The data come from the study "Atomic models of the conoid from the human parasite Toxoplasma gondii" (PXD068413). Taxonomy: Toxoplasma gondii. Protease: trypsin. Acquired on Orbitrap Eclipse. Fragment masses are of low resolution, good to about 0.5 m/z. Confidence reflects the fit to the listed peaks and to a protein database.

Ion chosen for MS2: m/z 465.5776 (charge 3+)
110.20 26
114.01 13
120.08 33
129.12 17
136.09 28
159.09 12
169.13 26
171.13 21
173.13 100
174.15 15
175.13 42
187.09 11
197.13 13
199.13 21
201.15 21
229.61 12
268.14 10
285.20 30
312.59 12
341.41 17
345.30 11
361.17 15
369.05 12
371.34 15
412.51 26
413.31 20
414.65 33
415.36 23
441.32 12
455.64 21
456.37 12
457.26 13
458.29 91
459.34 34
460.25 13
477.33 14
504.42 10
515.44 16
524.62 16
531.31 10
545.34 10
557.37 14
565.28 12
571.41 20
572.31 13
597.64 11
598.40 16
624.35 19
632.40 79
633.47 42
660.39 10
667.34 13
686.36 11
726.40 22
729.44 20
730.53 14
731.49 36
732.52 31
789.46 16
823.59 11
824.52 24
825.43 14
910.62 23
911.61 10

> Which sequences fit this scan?
* SLFHSHDIPSVR: 99%

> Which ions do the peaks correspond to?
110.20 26 immonium H
114.01 13 ?
120.08 33 immonium F
129.12 17 ?
136.09 28 ?
159.09 12 ?
169.13 26 ?
171.13 21 ?
173.13 100 a2
174.15 15 ?
175.13 42 y1
187.09 11 ?
197.13 13 ?
199.13 21 ?
201.15 21 b2
229.61 12 ?
268.14 10 ?
285.20 30 ?
312.59 12 ?
341.41 17 ?
345.30 11 ?
361.17 15 y3
369.05 12 ?
371.34 15 ?
412.51 26 ?
413.31 20 ?
414.65 33 ?
415.36 23 ?
441.32 12 y4-NH3
455.64 21 ?
456.37 12 ?
457.26 13 a4
458.29 91 y4
459.34 34 y4 isotope
460.25 13 ?
477.33 14 ?
504.42 10 ?
515.44 16 ?
524.62 16 y9^2+
531.31 10 ?
545.34 10 ?
557.37 14 ?
565.28 12 ?
571.41 20 y5
572.31 13 ?
597.64 11 ?
598.40 16 ?
624.35 19 ?
632.40 79 ?
633.47 42 ?
660.39 10 ?
667.34 13 ?
686.36 11 y6
726.40 22 ?
729.44 20 ?
730.53 14 ?
731.49 36 ?
732.52 31 ?
789.46 16 ?
823.59 11 y7
824.52 24 ?
825.43 14 ?
910.62 23 y8
911.61 10 y8 isotope